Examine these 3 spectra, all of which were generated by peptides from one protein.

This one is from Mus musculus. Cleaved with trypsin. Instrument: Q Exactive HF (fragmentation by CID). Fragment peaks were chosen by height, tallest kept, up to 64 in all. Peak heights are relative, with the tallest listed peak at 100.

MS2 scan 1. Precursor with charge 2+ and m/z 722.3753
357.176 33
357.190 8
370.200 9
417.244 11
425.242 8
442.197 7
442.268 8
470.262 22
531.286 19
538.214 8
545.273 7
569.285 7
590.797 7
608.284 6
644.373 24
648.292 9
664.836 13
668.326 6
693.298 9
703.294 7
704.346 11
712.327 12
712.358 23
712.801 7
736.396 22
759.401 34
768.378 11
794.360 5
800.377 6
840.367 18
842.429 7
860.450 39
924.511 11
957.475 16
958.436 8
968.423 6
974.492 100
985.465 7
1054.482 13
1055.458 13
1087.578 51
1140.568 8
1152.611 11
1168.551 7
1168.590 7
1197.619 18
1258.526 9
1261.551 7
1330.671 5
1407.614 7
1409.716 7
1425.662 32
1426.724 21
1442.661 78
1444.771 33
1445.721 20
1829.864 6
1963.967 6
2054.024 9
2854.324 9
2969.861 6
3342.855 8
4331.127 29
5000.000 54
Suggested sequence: IDQINTDLNLER [99%]
Assigned peaks: {"y3": 417.244, "y4": 531.286, "y5": 644.373, "y6": 759.401, "y7": 860.450, "y8": 974.492, "y9": 1087.578, "y11": 1330.671, "b3": 357.176, "b4": 470.262, "b7": 800.377, "y7-18": 842.429, "y8-17": 957.475, "y10-18": 1197.619, "b6-17": 668.326, "a4": 442.268}

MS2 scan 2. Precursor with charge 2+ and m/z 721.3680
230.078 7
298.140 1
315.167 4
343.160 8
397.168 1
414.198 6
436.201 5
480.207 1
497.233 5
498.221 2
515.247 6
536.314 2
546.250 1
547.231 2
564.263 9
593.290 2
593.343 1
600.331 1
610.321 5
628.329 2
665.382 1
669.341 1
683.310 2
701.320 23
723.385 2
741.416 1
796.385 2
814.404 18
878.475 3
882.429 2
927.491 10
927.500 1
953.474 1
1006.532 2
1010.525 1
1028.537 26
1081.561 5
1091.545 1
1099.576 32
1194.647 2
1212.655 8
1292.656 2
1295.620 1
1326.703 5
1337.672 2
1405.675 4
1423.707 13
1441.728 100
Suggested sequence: DNIATLLHQSSDK [99%]
Assigned peaks: {"y4": 436.201, "y5": 564.263, "y6": 701.320, "y7": 814.404, "y8": 927.491, "y9": 1028.537, "y10": 1099.576, "y11": 1212.655, "y12": 1326.703, "b2": 230.078, "b3": 343.160, "b4": 414.198, "b5": 515.247, "b6": 628.329, "b7": 741.416, "b8": 878.475, "b9": 1006.532, "b12": 1295.620, "y5-18": 546.250, "y5-17": 547.231, "y6-18": 683.310, "y9-18": 1010.525, "y10-18": 1081.561, "y11-18": 1194.647, "b4-17": 397.168, "b5-18": 497.233, "b5-17": 498.221, "b6-18": 610.321, "a3": 315.167, "a6": 600.331, "precursor": 1441.728}

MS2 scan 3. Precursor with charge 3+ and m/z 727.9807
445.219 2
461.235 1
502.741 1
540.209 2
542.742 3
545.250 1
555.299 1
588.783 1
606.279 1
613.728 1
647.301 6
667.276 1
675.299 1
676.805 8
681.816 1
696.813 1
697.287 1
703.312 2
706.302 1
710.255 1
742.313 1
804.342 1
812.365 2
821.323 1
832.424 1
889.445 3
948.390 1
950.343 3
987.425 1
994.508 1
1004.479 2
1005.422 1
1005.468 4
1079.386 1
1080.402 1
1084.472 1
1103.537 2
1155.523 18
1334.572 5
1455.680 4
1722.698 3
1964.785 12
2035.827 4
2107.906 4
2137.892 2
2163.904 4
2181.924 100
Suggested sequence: KGTGDC(+57.02)SDEEVDGK(+57.02)ADGADAK [85%]; alternatively other [15%]
Assigned peaks: {"y5": 461.235, "y7": 647.301, "y8": 832.424, "y9": 889.445, "y9^2": 445.219, "y10": 1004.479, "y10^2": 502.741, "y11": 1103.537, "y18^2": 948.390, "b8": 821.323, "b9": 950.343, "b10": 1079.386, "b10^2": 540.209, "b19": 1964.785, "b20": 2035.827, "y10-17": 987.425, "precursor": 2181.924}

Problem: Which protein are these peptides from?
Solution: Myosin-9 (Myh9, Q8VDD5).